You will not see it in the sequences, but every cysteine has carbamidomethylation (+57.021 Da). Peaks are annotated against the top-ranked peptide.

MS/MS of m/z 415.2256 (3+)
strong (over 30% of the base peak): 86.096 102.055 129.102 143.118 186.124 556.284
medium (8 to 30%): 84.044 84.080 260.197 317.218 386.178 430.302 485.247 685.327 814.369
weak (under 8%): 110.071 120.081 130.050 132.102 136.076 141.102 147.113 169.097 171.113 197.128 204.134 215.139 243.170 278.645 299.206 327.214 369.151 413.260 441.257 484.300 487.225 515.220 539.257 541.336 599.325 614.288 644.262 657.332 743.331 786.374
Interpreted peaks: 132.102 y1, 260.197 y2, 317.218 y3, 430.302 y4, 171.113 b2, 327.214 b3, 441.257 b4, 556.284 b5, 278.645 b5++, 685.327 b6, 814.369 b7, 243.170 y2-NH3, 299.206 y3-H2O, 541.336 y5-H2O, 539.257 b5-NH3, 143.118 a2, 413.260 a4, 657.332 a6, 786.374 a7, 386.178 int(RND), 485.247 int(VRND), 515.220 int(RNDE), 84.044 imm(E-H2O), 84.080 imm(K-NH3), 86.096 imm(L/I), 102.055 imm(E)
Shortlist:
1. AVRNDEELGKL	99%
Mods: none
Theoretical neutral mass: 1242.6568 Da
Precursor error: -1.5 ppm
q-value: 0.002
Order taken from the database: A1-V2

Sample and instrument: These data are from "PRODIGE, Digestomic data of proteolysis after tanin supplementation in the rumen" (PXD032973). Material from Medicago x varia was analysed. Protease treatment was omitted before the peptides were measured.